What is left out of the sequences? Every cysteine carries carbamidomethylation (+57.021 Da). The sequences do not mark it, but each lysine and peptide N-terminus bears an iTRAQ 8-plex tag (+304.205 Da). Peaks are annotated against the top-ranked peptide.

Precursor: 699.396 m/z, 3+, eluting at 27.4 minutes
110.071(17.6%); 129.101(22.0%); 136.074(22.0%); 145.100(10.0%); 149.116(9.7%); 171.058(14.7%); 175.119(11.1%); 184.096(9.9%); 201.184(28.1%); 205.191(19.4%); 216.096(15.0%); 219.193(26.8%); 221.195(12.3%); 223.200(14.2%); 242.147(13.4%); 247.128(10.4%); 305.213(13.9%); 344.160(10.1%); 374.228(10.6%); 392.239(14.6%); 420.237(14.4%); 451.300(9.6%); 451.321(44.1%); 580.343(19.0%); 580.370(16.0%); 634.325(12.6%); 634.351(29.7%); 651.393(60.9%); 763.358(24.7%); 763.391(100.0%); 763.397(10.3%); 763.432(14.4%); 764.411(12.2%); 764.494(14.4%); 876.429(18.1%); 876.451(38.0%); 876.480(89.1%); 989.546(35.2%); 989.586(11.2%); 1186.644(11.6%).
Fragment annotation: 305.213 (whole tag); 344.160 (int. QSQ); 374.228 (y(4)-NH3^2); 392.239 (b(1)); 451.321 (y(1)); 580.370 (y(2)); 634.351 (b(3)); 651.393 (y(3)); 763.391 (b(4)); 764.494 (y(4)); 876.480 (b(5)); 989.546 (b(6)); 1186.644 (b(8)-H2O)
Suggested sequence: SNQELLQSQLAEK, 99%
Modified residues: only the fixed ones | Formula: C76[13C]14H154N24[15N]2O30 | Calculated mass: 2095.1735 Da | Intensity explained: 51% | Bonds covered: 9 of 12 | Protein match: General vesicular transport factor p115 (USO1, A0ABI7X9N0) | Position in protein: 755-767 | Protein's organism: Felis catus | Stretches of unproven order: N2-Q3, Q7-Q9

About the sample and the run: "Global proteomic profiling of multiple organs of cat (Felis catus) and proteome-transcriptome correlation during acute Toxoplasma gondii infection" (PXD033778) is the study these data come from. Biological source: Felis catus. Sample details: time: 7 days post-infection. Proteolysis: trypsin. These spectra were measured on TripleTOF 5600.